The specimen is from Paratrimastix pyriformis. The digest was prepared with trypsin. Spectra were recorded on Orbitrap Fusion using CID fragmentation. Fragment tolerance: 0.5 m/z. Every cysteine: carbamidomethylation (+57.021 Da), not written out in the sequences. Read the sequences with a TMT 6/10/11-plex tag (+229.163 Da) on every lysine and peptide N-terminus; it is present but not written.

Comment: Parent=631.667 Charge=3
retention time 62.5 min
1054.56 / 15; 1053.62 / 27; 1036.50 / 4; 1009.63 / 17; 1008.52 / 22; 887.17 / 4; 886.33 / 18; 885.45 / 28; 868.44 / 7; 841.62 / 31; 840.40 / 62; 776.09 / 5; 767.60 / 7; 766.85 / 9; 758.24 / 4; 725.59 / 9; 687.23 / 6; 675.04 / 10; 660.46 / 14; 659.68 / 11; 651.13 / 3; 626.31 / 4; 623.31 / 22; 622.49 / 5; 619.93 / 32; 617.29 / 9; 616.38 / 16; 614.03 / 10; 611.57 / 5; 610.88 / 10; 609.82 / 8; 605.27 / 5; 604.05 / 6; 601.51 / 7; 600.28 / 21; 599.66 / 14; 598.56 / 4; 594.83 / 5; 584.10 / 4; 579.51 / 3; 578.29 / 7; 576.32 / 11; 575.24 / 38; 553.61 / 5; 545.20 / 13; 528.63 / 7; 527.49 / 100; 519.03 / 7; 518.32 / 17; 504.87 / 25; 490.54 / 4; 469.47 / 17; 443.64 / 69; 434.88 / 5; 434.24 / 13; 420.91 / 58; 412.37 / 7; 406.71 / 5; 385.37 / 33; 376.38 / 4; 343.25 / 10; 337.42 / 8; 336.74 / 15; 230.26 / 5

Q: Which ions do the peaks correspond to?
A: 343.25 y3, 545.20 y5, 616.38 y6, 687.23 y7, 885.45 y9, 443.64 y9²⁺, 1053.62 y11, 527.49 y11²⁺, 659.68 y14²⁺, 575.24 b3, 385.37 b5²⁺, 840.40 b6, 420.91 b6²⁺, 1008.52 b8, 504.87 b8²⁺, 675.04 b12²⁺, 725.59 b13²⁺, 776.09 b14²⁺, 868.44 y9-NH3, 434.24 y9-H2O²⁺, 1036.50 y11-NH3, 518.32 y11-H2O²⁺, 594.83 b10-H2O²⁺, 766.85 b14-H2O²⁺, 576.32 b3 iso1, 886.33 y9 iso1, 1009.63 b8 iso1, 1054.56 y11 iso1

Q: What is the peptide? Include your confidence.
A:
1. ACNPPAPAPTAATTPAR: near certain

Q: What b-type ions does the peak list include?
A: b3, b5, b6, b8, b12, b13 and b14.

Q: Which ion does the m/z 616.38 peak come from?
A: The peak at m/z 616.38 is y6: the last 6 residues (ATTPAR), charge 1+.

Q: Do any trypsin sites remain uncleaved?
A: No missed cleavages.